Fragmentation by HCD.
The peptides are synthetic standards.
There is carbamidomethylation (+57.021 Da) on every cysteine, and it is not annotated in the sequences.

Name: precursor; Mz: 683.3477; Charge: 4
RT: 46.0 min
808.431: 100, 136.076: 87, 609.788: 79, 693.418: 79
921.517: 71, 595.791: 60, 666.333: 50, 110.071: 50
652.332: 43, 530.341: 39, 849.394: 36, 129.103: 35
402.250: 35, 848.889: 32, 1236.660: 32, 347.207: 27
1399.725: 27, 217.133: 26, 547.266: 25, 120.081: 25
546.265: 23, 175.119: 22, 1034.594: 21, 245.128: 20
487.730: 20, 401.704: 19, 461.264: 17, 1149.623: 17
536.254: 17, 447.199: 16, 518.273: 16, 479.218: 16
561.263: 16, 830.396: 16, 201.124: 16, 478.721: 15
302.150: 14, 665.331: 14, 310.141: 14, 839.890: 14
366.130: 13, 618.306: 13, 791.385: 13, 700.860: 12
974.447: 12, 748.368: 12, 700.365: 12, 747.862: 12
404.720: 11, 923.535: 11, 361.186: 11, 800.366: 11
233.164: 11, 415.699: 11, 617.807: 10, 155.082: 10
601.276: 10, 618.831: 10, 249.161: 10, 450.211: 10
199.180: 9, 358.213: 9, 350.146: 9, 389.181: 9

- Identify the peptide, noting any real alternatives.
  * PPDHVFHSGPFIYSDILDYKNLR (very strong)

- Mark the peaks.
  y1 at 175.119, y3 at 402.250, y4 at 530.341, y5++ at 347.207, y6 at 808.431, y6++ at 404.720, y7 at 921.517, y7++ at 461.264, y8 at 1034.594, y9 at 1149.623, y10 at 1236.660, y10++ at 618.831, y11 at 1399.725, y11++ at 700.365, b3 at 310.141, b4 at 447.199, b5 at 546.265, b7 at 830.396, b7++ at 415.699, b9 at 974.447, b9++ at 487.730, b10++ at 536.254, b11++ at 609.788, b12++ at 666.333, b13++ at 747.862, b14++ at 791.385, b15++ at 848.889, b8-H2O++ at 450.211, b9-H2O++ at 478.721, b15-H2O++ at 839.890, a5 at 518.273, int GP at 155.082, int PF-CO at 217.133, int PF at 245.128, int GPF at 302.150, int PDH at 350.146, int PFI at 358.213, int YSD at 366.130, int SGPF at 389.181, int IYSD at 479.218, immonium H at 110.071, immonium F at 120.081, immonium Y at 136.076, y11++ isotope at 700.860, b13++ isotope at 748.368, b15++ isotope at 849.394

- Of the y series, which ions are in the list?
  y1, y3, y4, y5, y6, y7, y8, y9, y10 and y11.

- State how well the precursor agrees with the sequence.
  Theoretical m/z = 683.3473, thus error = +0.6 ppm.

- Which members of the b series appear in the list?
  b3, b4, b5, b7, b9, b10, b11, b12, b13, b14 and b15.

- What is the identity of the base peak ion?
  The peak at m/z 808.431 belongs to y6, i.e. the last 6 residues (DYKNLR), charge 1+.